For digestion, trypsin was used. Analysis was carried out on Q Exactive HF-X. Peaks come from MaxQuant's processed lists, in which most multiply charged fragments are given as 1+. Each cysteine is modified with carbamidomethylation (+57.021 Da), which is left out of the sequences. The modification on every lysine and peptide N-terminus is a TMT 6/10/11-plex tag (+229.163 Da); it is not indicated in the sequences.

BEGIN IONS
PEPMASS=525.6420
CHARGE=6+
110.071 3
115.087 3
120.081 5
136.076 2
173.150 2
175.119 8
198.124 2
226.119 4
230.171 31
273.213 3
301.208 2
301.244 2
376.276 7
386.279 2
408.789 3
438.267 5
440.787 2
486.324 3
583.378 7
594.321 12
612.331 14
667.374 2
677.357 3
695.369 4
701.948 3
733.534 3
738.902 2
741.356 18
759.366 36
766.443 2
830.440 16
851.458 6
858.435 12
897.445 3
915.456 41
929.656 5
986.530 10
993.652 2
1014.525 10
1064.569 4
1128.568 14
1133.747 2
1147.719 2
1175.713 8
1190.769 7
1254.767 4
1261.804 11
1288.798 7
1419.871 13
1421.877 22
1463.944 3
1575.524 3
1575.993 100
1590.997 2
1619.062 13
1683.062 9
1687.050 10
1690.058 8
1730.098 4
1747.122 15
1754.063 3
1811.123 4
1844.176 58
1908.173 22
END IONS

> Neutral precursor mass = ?
Computed: 3147.808 Da. Method: (m/z − 1.00728) × 6.

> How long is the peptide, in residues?
Number of residues: 21.

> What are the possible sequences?
AHSSM[Oxidation]VGVNLPQKAGGFLM[Oxidation]KK
Match confidence: almost certain

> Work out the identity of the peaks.
y1 (376.276) | y2 (733.534) | y3++ (440.787) | y4 (993.652) | y7 (1254.767) | y9 (1683.062) | y10 (1811.123) | y11 (1908.173) | b1 (301.208) | b2 (438.267) | b4 (612.331) | b5 (759.366) | b6 (858.435) | b7 (915.456) | b8 (1014.525) | b9 (1128.568) | y3-CH4SO++ (408.789) | y4-CH4SO (929.656) | y6-CH4SO (1133.747) | y7-CH4SO (1190.769) | y8-CH4SO (1261.804) | y9-CH4SO (1619.062) | y10-CH4SO (1747.122) | y11-CH4SO (1844.176) | b4-H2O (594.321) | b5-CH4SO (695.369) | b5-H2O (741.356) | b7-CH4SO (851.458) | b7-H2O (897.445) | b9-CH4SO (1064.569) | a1 (273.213) | a6 (830.440) | a8 (986.530) | KAG internal (486.324) | PQK internal (583.378) | H immonium (110.071) | F immonium (120.081) | tag ion (230.171)

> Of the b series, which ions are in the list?
b1, b2, b4, b5, b6, b7, b8 and b9.